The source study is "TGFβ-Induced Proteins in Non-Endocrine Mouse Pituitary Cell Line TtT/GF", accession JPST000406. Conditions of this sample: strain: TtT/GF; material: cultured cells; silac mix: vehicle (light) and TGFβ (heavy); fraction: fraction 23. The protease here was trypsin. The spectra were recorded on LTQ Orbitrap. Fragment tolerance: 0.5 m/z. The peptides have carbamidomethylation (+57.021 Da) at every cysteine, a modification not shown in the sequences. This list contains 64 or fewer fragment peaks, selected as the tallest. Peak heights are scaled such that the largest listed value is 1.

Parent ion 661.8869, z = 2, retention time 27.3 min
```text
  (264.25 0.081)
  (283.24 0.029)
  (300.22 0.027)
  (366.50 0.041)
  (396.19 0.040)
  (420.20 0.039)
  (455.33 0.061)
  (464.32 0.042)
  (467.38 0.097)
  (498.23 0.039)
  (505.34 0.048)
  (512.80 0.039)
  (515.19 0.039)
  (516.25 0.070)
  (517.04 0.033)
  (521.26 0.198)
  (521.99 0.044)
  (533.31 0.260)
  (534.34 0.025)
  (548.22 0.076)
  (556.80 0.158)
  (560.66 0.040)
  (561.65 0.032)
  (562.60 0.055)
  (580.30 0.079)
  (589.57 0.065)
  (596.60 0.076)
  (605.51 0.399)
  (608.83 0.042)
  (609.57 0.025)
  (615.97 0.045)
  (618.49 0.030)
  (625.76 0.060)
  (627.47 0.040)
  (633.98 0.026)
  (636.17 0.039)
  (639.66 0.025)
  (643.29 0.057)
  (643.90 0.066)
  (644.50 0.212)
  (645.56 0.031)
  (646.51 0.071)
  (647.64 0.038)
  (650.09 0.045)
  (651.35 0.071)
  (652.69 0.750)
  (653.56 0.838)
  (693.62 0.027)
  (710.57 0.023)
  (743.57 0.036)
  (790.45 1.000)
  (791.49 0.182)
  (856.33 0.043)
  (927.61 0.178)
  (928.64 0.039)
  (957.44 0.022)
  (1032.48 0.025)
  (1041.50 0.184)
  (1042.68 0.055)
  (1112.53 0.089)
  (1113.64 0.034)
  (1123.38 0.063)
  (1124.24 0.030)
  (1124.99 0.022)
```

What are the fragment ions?
467.38 y4, 580.30 y5 +L, 790.45 y7 +PL, 927.61 y8 +H, 1041.50 y9 +N, 521.26 y9 2+, 1112.53 y10 +A, 556.80 y10 2+, 605.51 y11 2+ +P, 396.19 b4, 533.31 b5 +H, 743.57 b7 +PL, 856.33 b8 +L, 957.44 b9 +T, 264.25 b3-H2O, 515.19 b5-H2O, 516.25 b5-NH3, 505.34 a5, 652.69 precursor-H2O 2+, 534.34 b5 isotope, 791.49 y7 isotope, 928.64 y8 isotope, 1042.68 y9 isotope, 1113.64 y10 isotope

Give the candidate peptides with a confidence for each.
LPANHPLLTGQR(+6.02)
Reliability: firm

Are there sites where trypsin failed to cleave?
It has none.